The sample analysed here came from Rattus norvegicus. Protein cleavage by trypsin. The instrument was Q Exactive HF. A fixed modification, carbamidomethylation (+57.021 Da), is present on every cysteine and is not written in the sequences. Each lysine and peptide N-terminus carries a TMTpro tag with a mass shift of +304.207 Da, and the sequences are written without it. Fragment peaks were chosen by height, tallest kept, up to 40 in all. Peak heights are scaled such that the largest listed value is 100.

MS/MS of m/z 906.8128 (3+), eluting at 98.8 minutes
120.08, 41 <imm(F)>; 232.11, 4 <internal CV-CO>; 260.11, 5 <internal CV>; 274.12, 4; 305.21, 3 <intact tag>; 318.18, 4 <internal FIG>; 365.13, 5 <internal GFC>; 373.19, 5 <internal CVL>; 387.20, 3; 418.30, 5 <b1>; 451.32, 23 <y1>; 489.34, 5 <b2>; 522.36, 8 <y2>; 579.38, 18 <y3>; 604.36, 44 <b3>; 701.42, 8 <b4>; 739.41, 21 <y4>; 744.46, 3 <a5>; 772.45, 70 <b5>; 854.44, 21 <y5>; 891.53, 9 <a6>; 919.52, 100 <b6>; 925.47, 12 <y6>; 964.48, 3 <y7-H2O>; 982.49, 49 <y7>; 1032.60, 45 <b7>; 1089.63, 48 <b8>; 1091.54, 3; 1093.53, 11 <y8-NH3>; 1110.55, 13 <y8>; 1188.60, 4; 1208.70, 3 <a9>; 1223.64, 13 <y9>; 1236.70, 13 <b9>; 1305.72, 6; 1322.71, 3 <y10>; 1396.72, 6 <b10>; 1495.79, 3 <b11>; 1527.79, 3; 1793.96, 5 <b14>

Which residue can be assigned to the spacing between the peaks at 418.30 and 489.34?
The gap amounts to 71.04; the matching residue is alanine (A) at residue mass 71.04.

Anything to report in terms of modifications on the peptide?
No, nothing to report.

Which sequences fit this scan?
LADPAFIGFCVLQGADCGAK, 99%